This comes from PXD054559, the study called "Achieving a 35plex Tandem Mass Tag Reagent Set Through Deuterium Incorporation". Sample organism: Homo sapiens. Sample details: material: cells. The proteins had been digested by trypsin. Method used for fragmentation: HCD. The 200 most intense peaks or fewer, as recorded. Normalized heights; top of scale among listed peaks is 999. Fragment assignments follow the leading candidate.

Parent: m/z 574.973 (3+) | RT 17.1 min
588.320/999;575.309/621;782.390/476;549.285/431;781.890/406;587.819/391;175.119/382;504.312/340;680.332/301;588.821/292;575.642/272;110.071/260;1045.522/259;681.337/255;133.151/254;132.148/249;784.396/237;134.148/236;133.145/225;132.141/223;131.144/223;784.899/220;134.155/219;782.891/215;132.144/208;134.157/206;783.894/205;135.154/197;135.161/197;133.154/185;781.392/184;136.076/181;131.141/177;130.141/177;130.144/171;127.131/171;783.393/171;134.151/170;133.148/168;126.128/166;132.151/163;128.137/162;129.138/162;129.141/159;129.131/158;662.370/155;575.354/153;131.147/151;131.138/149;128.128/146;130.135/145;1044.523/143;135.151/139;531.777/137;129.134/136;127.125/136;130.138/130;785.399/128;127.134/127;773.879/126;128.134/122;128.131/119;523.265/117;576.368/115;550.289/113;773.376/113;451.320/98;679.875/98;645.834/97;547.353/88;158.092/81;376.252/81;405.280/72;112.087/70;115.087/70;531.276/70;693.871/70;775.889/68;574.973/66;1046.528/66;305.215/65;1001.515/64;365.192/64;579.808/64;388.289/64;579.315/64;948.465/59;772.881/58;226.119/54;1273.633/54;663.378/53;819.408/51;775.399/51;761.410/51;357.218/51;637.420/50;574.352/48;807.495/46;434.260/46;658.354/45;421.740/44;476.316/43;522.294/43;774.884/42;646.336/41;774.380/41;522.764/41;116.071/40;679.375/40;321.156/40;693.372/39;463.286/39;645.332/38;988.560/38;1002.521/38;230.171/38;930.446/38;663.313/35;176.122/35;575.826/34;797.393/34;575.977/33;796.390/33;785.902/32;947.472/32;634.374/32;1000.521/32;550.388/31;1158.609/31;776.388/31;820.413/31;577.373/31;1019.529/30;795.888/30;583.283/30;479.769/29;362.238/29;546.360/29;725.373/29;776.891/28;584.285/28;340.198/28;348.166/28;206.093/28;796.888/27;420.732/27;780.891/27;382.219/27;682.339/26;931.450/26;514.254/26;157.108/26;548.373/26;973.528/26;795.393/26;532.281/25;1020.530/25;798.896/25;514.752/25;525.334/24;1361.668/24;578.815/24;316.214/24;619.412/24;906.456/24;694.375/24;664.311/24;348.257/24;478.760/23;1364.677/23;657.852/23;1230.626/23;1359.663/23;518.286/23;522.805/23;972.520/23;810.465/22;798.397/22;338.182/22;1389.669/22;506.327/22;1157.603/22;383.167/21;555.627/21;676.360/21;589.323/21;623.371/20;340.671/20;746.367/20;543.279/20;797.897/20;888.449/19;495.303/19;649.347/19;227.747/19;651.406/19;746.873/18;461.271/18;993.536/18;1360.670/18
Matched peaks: y1 (175.119) | y2 (338.182) | y5 (583.283) | y6 (680.332) | y6++ (340.671) | y9++ (531.276) | y10++ (587.819) | y11++ (645.332) | b1 (434.260) | b2 (549.285) | b3 (662.370) | b6++ (522.294) | b9++ (657.852) | b10++ (693.372) | y1-H2O (157.108) | y1-NH3 (158.092) | y2-NH3 (321.156) | y6-NH3 (663.313) | y7-NH3 (819.408) | y8-NH3 (947.472) | y9-NH3 (1044.523) | y9-NH3++ (522.764) | y10-NH3 (1157.603) | y10-H2O++ (578.815) | a3 (634.374) | precursor+++ (574.973) | internal-PQR (382.219) | internal-LPQR (495.303) | immonium R-NH3 (112.087) | immonium Y (136.076) | tag ion (305.215) | reporter ion (126.128) | reporter ion (127.125) | reporter ion (127.131) | reporter ion (127.134) | reporter ion (128.128) | reporter ion (128.131) | reporter ion (128.134) | reporter ion (128.137) | reporter ion (129.131) | reporter ion (129.134) | reporter ion (129.138) | reporter ion (129.141) | reporter ion (130.135) | reporter ion (130.138) | reporter ion (130.141) | reporter ion (130.144) | reporter ion (131.138) | reporter ion (131.141) | reporter ion (131.144) | reporter ion (131.147) | reporter ion (132.141) | reporter ion (132.144) | reporter ion (132.148) | reporter ion (132.151) | reporter ion (133.145) | reporter ion (133.148) | reporter ion (133.151) | reporter ion (133.154) | reporter ion (134.148) | reporter ion (134.151) | reporter ion (134.155) | reporter ion (134.157) | reporter ion (135.151) | reporter ion (135.154) | reporter ion (135.161) | y1 isotope (176.122) | b2 isotope (550.289) | b3 isotope (663.378) | y6-NH3 isotope (664.311) | y6 isotope (681.337) | y6 2nd isotope (682.339) | y7-NH3 isotope (820.413) | y10-NH3 isotope (1158.609)
ID: (+304.21)-EDLPQRPSSAYR
Estimated probability: 99%
Formula: C68[13C]7H120N20[15N]2O24
Matched intensity: 49%
Backbone bonds with an ion: 8 of 11
Source protein: Protein TANC2 (TANC2, Q9HCD6)
Position in protein: 1695-1706
Order not fixed by the main ion series: P4-R6